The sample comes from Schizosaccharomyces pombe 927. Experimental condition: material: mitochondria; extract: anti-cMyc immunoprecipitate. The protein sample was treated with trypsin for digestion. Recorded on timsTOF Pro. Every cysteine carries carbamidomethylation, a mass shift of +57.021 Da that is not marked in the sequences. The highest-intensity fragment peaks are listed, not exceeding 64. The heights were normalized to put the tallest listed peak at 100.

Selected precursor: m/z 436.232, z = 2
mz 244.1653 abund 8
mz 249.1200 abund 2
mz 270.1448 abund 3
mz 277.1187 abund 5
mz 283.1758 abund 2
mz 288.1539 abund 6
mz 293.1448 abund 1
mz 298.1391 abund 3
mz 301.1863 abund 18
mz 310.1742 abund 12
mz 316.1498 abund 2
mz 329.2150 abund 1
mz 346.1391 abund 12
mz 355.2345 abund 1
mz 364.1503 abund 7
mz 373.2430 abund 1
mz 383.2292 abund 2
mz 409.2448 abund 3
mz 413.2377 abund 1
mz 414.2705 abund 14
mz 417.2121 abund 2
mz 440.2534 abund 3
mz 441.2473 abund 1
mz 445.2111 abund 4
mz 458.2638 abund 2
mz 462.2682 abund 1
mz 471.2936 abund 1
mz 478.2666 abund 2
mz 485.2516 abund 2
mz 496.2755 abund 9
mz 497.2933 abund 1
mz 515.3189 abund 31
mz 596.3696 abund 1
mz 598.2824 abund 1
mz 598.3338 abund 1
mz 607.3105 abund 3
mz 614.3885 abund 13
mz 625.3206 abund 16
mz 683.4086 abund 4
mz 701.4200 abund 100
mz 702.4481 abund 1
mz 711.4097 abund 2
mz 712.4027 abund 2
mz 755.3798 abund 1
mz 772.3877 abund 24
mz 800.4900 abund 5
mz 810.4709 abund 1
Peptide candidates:
  VFESVYK	secure
Chemical formula: C42H62N8O12
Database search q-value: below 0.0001
Observed mass: 870.449 Da
Residues the ladder does not order: Y6-K7
Annotation:
- 310.1742: y2
- 409.2448: y3
- 496.2755: y4
- 625.3206: y5
- 772.3877: y6
- 293.1448: y2-NH3
- 478.2666: y4-H2O
- 607.3105: y5-H2O
- 445.2111: b4-H2O
- 298.1391: int(ESV-H2O)
- 316.1498: int(ESV)
- 346.1391: int(FES-H2O)
- 364.1503: int(FES)
Probably mixed in: AVSVTLGPK [z=2] - y2 244.1653, y3 301.1863, y4 414.2705, b5 458.2638, y5 515.3189, y6 614.3885, y7 701.4200, y8 800.4900